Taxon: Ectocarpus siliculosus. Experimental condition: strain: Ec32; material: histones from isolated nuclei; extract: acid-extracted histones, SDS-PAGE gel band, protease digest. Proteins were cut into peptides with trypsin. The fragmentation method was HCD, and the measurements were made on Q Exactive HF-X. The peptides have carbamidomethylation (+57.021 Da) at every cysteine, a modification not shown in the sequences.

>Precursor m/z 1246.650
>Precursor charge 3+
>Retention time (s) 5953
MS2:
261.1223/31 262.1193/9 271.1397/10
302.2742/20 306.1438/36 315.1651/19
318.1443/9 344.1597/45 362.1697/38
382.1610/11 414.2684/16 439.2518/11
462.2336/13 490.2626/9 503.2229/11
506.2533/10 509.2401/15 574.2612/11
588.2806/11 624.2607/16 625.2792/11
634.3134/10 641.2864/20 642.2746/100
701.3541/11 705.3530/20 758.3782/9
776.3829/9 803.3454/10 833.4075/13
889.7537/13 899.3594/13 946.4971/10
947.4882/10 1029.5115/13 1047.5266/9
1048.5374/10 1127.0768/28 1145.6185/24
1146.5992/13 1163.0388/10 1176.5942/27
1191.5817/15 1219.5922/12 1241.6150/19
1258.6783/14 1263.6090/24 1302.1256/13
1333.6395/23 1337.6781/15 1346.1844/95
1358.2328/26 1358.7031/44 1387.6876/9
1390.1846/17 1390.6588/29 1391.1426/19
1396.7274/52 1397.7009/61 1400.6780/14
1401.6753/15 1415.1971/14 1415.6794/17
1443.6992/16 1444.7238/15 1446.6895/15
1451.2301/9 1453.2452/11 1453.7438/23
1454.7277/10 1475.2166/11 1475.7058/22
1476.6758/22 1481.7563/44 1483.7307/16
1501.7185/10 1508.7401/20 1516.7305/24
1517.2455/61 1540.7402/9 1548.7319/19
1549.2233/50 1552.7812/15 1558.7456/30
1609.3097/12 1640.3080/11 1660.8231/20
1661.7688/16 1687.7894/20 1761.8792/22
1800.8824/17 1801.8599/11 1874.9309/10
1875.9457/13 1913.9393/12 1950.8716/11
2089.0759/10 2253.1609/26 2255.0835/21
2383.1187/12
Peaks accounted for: [(490.2626, "y4"), (1176.5942, "y10"), (1263.6090, "y11 +S"), (1400.6780, "y12 +H"), (1501.7185, "y13 +T"), (1558.7456, "y14 +G"), (1687.7894, "y15 +E"), (1800.8824, "y16 +I"), (1913.9393, "y17 +L"), (2253.1609, "y20 +PEI"), (1127.0768, "y20^2+"), (1191.5817, "y21^2+ +E"), (1346.1844, "y24^2+ +PIV"), (1396.7274, "y25^2+ +T"), (1453.2452, "y26^2+ +L"), (1481.7563, "y27^2+ +G"), (1552.7812, "y29^2+ +AA"), (306.1438, "b3 +YAA"), (506.2533, "b5 +LS"), (634.3134, "b6 +Q"), (705.3530, "b7 +A"), (776.3829, "b8 +A"), (833.4075, "b9 +G"), (946.4971, "b10 +L"), (1047.5266, "b11 +T"), (1451.2301, "b28^2+"), (1483.7307, "y13-H2O"), (1540.7402, "y14-H2O"), (1337.6781, "y24-NH3^2+"), (1387.6876, "y25-H2O^2+"), (1444.7238, "y26-NH3^2+"), (1508.7401, "y28-NH3^2+"), (758.3782, "b8-H2O"), (1029.5115, "b11-H2O"), (271.1397, "internal-QAA"), (439.2518, "internal-PIVE"), (1048.5374, "b11 iso1"), (1401.6753, "y12 iso1"), (1453.7438, "y26^2+ iso1")]
First choice: YAALSQAAGLTPIVEPEILIEGTHSPELFAEVSER (0.99)
Mods: none
Theoretical neutral mass: 3736.9200 Da
Matched intensity: 38%
Bond coverage: 20 of 34
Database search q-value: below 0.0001
Protein match: fructose-bisphosphate aldolase (FBA1, D7G0N7)
Species: Ectocarpus siliculosus
Observed mass: 3736.928 Da
Order not fixed by the main ion series: Y1-A3, L4-S5, P12-V14, P16-I18, P26-L28, F29-E31, V32-R35